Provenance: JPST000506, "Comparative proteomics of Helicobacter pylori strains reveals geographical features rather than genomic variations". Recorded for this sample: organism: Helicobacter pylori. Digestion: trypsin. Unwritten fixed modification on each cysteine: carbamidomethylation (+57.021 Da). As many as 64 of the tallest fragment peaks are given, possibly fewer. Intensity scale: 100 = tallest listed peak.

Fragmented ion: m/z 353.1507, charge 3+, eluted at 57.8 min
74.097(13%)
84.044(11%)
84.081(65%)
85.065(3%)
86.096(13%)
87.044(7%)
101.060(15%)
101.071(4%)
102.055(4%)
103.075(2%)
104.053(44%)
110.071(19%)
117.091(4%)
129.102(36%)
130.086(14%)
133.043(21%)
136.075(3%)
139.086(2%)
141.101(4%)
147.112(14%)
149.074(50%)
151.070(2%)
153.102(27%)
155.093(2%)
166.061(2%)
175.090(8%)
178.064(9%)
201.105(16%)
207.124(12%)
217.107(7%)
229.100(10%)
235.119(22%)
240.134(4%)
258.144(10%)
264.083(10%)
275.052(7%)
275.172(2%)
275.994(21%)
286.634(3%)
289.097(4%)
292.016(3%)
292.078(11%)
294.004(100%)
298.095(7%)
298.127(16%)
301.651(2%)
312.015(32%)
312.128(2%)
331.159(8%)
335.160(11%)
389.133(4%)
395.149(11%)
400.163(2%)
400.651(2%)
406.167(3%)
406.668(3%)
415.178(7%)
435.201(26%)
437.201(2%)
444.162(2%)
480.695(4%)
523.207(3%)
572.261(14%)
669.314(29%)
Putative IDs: {"PMCPHCQK": 0.99}
Error: -0.1 ppm
Termini: one end was not made by the enzyme
Peak labels:
74.097(13%) [unknown]
84.044(11%) [Imm-Q-NH3]
84.081(65%) [Imm-K-NH3]
85.065(3%) [unknown]
86.096(13%) [unknown]
87.044(7%) [unknown]
101.060(15%) [unknown]
101.071(4%) [Imm-Q]
102.055(4%) [unknown]
103.075(2%) [unknown]
104.053(44%) [Imm-M]
110.071(19%) [Imm-H]
117.091(4%) [unknown]
129.102(36%) [y1-H2O]
130.086(14%) [y1-NH3]
133.043(21%) [Imm-C(cam)]
136.075(3%) [unknown]
139.086(2%) [unknown]
141.101(4%) [unknown]
147.112(14%) [y1]
149.074(50%) [unknown]
151.070(2%) [unknown]
153.102(27%) [unknown]
155.093(2%) [unknown]
166.061(2%) [unknown]
175.090(8%) [unknown]
178.064(9%) [unknown]
201.105(16%) [a2]
207.124(12%) [unknown]
217.107(7%) [unknown]
229.100(10%) [b2]
235.119(22%) [unknown]
240.134(4%) [unknown]
258.144(10%) [y2-NH3]
264.083(10%) [unknown]
275.052(7%) [unknown]
275.172(2%) [y2]
275.994(21%) [unknown]
286.634(3%) [y4^2]
289.097(4%) [unknown]
292.016(3%) [unknown]
292.078(11%) [unknown]
294.004(100%) [unknown]
298.095(7%) [unknown]
298.127(16%) [unknown]
301.651(2%) [unknown]
312.015(32%) [unknown]
312.128(2%) [b5^2]
331.159(8%) [unknown]
335.160(11%) [y5^2]
389.133(4%) [b3]
395.149(11%) [int(CPH)]
400.163(2%) [unknown]
400.651(2%) [unknown]
406.167(3%) [unknown]
406.668(3%) [y6-NH3^2]
415.178(7%) [y6^2]
435.201(26%) [y3]
437.201(2%) [unknown]
444.162(2%) [unknown]
480.695(4%) [y7^2]
523.207(3%) [int(PHCQ)]
572.261(14%) [y4]
669.314(29%) [y5]